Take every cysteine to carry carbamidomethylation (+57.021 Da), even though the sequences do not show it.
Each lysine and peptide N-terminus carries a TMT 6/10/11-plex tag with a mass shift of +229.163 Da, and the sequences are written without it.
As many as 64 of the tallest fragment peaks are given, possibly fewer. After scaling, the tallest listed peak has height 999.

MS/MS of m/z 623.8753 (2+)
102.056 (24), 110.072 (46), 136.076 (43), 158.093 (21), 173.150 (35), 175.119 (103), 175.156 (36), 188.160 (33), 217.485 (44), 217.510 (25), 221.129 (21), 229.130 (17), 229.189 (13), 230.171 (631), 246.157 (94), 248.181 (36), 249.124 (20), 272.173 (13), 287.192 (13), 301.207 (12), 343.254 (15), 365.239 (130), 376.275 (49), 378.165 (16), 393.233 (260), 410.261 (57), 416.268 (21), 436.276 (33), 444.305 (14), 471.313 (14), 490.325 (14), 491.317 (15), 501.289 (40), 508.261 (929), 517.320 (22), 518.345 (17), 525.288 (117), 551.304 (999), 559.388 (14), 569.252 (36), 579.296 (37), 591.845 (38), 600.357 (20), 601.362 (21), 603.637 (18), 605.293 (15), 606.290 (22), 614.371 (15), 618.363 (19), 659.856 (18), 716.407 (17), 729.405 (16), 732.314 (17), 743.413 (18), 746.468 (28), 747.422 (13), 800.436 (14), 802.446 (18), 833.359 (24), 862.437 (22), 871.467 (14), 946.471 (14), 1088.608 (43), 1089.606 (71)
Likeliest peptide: GVDVEAAK (confidence 0.90)
PTMs: only the fixed ones
Chemical formula: C49[13C]8H97N11[15N]2O17
Mass error: +2.1 ppm
Explained intensity: 19%
Backbone bonds with an ion: 6 of 7
Order not shown by the fragments: V2-D3
Fragment matches: 102.056 (imm(E)); 230.171 (whole tag); 287.192 (b1); 376.275 (y1); 501.289 (b3); 518.345 (y3); 600.357 (b4); 729.405 (b5); 746.468 (y5); 800.436 (b6); 871.467 (b7)

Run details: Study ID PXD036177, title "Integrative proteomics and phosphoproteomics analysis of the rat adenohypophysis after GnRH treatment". Sample organism: Rattus norvegicus. The study asks how gonadotropin-releasing hormone (GnRH) stimulation changes protein abundance and protein phosphorylation in the rat adenohypophysis, in relation to FSH synthesis and secretion. Male rats received a GnRH analog (gonadorelin) or served as negative controls, three pooled replicates per group. Samples were TMT-labelled, combined, fractionated by high-pH HPLC and analysed for the proteome and an IMAC-enriched phosphoproteome. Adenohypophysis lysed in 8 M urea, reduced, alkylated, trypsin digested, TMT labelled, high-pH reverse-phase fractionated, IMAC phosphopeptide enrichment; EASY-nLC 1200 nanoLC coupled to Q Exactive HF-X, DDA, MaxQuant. Sample conditions: material: adenohypophysis; multiplexed conditions: negative control and GnRH (gonadorelin) treated. Digestion: trypsin. Acquired with HCD fragmentation.